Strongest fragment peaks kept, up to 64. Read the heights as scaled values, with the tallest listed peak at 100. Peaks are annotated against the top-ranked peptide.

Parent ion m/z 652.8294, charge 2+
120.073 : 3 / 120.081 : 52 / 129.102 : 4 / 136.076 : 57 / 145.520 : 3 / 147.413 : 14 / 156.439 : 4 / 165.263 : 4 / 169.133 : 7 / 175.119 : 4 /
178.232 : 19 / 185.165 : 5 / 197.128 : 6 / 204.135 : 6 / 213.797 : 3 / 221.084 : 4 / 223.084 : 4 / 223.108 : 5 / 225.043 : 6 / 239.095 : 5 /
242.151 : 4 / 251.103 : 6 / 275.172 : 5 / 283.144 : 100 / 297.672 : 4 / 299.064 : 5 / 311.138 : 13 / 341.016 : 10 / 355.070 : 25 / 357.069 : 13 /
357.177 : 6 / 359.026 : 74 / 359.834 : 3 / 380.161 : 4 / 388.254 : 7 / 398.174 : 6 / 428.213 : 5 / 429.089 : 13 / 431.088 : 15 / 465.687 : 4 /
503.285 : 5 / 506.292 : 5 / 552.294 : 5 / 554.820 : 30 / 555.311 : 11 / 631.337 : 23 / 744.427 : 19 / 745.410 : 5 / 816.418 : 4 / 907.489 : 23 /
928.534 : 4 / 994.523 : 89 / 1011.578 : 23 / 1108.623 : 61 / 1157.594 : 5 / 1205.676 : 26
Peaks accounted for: 204.135 is y2 +GK | 275.172 is y3 +A | 388.254 is y4 +L | 503.285 is y5 +D | 631.337 is y6 +Q | 744.427 is y7 +I | 907.489 is y8 +Y | 994.523 is y9 +S | 1157.594 is y10 +Y | 311.138 is b2 +FY | 398.174 is b3 +S | 129.102 is y1-18 | 380.161 is b3-18 | 283.144 is a2 | 223.108 is YS-28 internal | 242.151 is IQ internal | 251.103 is YS internal | 357.177 is IQD internal | 428.213 is QDLA internal | 120.081 is immonium F | 136.076 is immonium Y
ID: FYSYIQDLAGK
Confidence in the match: very strong, 99%
Other candidates: none in contention
Chemical formula: C62H89N13O18
Calculated monoisotopic mass: 1303.6449 Da
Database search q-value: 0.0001
Neutral mass: 1303.644 Da

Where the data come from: The study covers Spodoptera frugiperda and Trichoplusia ni. Experimental condition: strain: High Five; material: cells; extract: tryptic peptides, high pH reversed-phase prefractionated; method: MaxQuant Andromeda peak list, HCD FTMS. Digestion: trypsin. Fragment peaks have been charge-reduced to 1+ wherever their charge could be determined.